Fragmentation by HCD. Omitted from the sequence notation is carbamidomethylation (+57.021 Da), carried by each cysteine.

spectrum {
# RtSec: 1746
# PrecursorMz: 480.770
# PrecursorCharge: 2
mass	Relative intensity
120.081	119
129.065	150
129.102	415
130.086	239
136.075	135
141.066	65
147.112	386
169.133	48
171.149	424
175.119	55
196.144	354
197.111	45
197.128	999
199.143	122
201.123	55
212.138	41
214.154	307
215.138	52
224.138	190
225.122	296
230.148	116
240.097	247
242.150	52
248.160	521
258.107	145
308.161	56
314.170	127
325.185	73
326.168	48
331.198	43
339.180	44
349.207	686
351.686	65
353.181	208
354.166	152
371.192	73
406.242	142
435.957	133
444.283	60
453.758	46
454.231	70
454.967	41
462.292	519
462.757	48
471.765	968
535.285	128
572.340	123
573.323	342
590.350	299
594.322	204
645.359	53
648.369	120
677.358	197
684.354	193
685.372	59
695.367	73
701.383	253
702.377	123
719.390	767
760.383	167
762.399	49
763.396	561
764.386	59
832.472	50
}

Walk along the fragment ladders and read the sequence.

Converting the precursor at m/z 480.770 (2+) to neutral mass gives 959.525 Da.

y ladder, starting at 19.018 for water plus a proton, read from the C-terminus:
y1 147.112: +128.094 = K
y2 248.160: +101.048 = T
y3 349.207: +101.047 = T
y4 462.292: +113.085 = L/I
y5 590.350: +128.058 = Q
y6 719.390: +129.040 = E
y7 832.472: +113.082 = L/I
Spacing between the final y ion and MH+: 128.06 = Q

The b ions, taken from the N-terminus, build up from a proton (1.007):
b2 242.150: +241.143 = tentatively L/I + Q, order unknown
b3 371.192: +129.042 = E

Spectrum assigned to QLEQLTTK (calc. 959.529 Da). The masses do not tell L from I, so that choice is not read from the ladders.

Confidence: 99%
Fragment matches: 129.102 y1-H2O | 130.086 y1-NH3 | 147.112 y1 | 197.128 internal-LT-H2O | 214.154 a2 | 215.138 internal-LT | 224.138 b2-H2O | 225.122 b2-NH3 | 230.148 y2-H2O | 240.097 internal-EQ-H2O | 242.150 b2 | 248.160 y2 | 258.107 internal-EQ | 331.198 y3-H2O | 349.207 y3 | 351.686 y6-NH3^2 | 353.181 b3-H2O | 354.166 b3-NH3 | 371.192 b3 | 444.283 y4-H2O | 462.292 y4 | 471.765 parent-H2O^2 | 572.340 y5-H2O | 573.323 y5-NH3 | 590.350 y5 | 594.322 b5-H2O | 695.367 b6-H2O | 701.383 y6-H2O | 719.390 y6 | 832.472 y7